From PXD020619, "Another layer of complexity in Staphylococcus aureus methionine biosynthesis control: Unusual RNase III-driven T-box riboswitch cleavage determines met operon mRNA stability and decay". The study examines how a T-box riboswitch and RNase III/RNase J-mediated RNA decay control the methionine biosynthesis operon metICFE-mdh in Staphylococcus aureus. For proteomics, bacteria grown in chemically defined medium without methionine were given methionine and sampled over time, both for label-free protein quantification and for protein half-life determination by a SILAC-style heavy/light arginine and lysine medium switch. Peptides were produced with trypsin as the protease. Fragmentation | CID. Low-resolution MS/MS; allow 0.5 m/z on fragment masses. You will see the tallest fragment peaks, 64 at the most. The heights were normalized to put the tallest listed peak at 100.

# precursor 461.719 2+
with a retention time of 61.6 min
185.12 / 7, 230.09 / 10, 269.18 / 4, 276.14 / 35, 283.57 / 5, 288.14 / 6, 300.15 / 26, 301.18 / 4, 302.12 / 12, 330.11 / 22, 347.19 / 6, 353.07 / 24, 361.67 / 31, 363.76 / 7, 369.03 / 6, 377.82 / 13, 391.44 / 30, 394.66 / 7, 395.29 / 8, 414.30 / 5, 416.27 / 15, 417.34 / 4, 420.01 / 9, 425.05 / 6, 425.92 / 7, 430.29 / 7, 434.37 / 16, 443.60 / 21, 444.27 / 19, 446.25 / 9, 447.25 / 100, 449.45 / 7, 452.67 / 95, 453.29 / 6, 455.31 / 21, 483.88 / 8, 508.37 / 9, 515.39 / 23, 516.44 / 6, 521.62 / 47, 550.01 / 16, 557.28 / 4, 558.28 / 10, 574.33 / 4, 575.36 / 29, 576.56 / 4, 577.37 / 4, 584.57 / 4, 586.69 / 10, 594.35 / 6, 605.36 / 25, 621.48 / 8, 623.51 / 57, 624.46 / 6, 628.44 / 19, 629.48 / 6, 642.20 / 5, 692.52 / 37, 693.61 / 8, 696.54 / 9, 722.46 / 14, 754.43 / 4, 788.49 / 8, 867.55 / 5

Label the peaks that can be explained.
185.12 y1+ +R[Label:13C(6)15N(4)] | 300.15 y2+ +D | 447.25 y3+ +F | 575.36 y4+ +Q | 722.46 y5+ +F | 361.67 y5++ | 623.51 b5+ | 430.29 y3-NH3+ | 557.28 y4-H2O+ | 558.28 y4-NH3+ | 605.36 b5-H2O+ | 452.67 parent-H2O++ | 624.46 b5+ isotope

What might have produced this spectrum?
EAFQFDR[Label:13C(6)15N(4)] (0.99)

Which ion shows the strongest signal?
The ion observed at m/z 447.25 is y3+. It represents the last 3 residues (FDR), charge 1+.

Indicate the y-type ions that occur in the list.
y1, y2, y3, y4 and y5.

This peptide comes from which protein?
D-alanine--D-alanine ligase (ddl, A6QIS7), residues 202 to 208.